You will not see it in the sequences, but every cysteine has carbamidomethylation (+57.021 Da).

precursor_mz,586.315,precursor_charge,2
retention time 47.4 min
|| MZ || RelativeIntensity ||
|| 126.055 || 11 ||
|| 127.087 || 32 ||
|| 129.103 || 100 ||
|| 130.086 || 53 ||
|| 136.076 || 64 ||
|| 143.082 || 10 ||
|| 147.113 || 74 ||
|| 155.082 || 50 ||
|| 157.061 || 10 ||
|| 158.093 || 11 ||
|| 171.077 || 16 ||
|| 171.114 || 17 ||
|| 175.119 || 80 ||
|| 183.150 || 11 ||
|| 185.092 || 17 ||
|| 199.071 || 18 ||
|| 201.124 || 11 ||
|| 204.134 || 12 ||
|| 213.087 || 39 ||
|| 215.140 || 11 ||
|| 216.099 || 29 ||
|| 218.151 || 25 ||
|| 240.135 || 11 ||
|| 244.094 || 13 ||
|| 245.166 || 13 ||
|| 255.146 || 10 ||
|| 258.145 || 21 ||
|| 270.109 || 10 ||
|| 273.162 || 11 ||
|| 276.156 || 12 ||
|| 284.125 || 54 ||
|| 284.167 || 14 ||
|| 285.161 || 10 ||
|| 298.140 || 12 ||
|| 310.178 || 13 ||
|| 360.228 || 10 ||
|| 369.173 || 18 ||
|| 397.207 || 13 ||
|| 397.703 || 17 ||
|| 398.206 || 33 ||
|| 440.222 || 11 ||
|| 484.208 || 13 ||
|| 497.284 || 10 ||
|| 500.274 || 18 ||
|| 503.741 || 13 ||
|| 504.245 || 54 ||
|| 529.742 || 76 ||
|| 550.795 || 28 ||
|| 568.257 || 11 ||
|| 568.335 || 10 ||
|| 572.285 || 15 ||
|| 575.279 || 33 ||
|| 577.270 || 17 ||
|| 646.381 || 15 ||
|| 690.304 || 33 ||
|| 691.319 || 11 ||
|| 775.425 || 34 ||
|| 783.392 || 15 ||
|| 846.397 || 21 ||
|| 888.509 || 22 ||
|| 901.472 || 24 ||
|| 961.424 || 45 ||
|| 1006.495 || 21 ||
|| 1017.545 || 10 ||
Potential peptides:
* [Delta:H(2)C(2)]-AGEIEKELEK 50%
Annotation:
147.113 y1
276.156 y2
646.381 y5
775.425 y6
888.509 y7
1017.545 y8
155.082 b2
284.125 b3
397.207 b4
783.392 b7
129.103 y1-H2O
130.086 y1-NH3
258.145 y2-H2O
500.274 y4-H2O
440.222 b8-NH3++
127.087 a2

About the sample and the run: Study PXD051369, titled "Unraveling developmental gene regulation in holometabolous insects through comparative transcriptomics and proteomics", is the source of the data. The sample material stems from Bombyx mori. The digesting enzyme was trypsin. Instrument used: Orbitrap Exploris 480. Fragmentation used: HCD.